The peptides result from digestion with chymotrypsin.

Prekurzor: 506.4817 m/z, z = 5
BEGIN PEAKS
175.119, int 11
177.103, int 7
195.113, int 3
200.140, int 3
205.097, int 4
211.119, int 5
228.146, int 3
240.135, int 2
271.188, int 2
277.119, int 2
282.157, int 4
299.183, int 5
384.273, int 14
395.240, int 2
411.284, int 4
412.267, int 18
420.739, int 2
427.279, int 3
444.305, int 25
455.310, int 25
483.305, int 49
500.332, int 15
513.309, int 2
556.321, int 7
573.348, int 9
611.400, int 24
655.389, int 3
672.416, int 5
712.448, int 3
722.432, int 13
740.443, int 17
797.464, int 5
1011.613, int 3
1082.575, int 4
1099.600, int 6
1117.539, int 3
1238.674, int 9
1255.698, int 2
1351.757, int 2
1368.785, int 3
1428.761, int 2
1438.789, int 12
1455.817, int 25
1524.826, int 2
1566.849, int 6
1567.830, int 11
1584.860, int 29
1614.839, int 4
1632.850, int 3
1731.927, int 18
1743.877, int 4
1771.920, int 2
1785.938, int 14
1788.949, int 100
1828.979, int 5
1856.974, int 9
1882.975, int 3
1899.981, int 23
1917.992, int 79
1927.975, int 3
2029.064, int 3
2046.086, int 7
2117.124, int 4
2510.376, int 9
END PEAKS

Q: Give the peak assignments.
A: y1+ +R = 175.119; y3+ +IR = 444.305; y4+ +E = 573.348; y5+ +V = 672.416; y10+ = 1099.600; y11+ +R = 1255.698; y12+ +I = 1368.785; y13+ +S = 1455.817; y14+ +E = 1584.860; y15+ +F = 1731.927; y16+ +G = 1788.949; y17+ +E = 1917.992; y18+ +K = 2046.086; y19+ +A = 2117.124; b2+ +AR = 228.146; b3+ +A = 299.183; b4+ +I = 412.267; b5+ +A = 483.305; b6+ +K = 611.400; b7+ +E = 740.443; b8+ +G = 797.464; b17+ = 1785.938; b18+ +A = 1856.974; y3-NH3+ = 427.279; y4-NH3+ = 556.321; y5-NH3+ = 655.389; y7-NH3++ = 420.739; y10-NH3+ = 1082.575; y11-NH3+ = 1238.674; y12-NH3+ = 1351.757; y13-NH3+ = 1438.789; y14-H2O+ = 1566.849; y14-NH3+ = 1567.830; y16-NH3+ = 1771.920; y17-H2O+ = 1899.981; y18-NH3+ = 2029.064; b2-NH3+ = 211.119; b3-NH3+ = 282.157; b4-NH3+ = 395.240; b7-H2O+ = 722.432; a3+ = 271.188; a4+ = 384.273; a5+ = 455.310; a7+ = 712.448; a18+ = 1828.979; int. GF-CO = 177.103; int. AK = 200.140; int. GF = 205.097; int. FE = 277.119

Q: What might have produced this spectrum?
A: ARAIAKEGFESIRQGGNAVEIRR
Probability: 95%

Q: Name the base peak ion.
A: Assignment for m/z 1788.949: y16+, i.e. the last 16 residues (GFESIRQGGNAVEIRR), charge 1+.

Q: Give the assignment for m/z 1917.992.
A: The ion observed at m/z 1917.992 is y17+. It represents the last 17 residues (EGFESIRQGGNAVEIRR), charge 1+.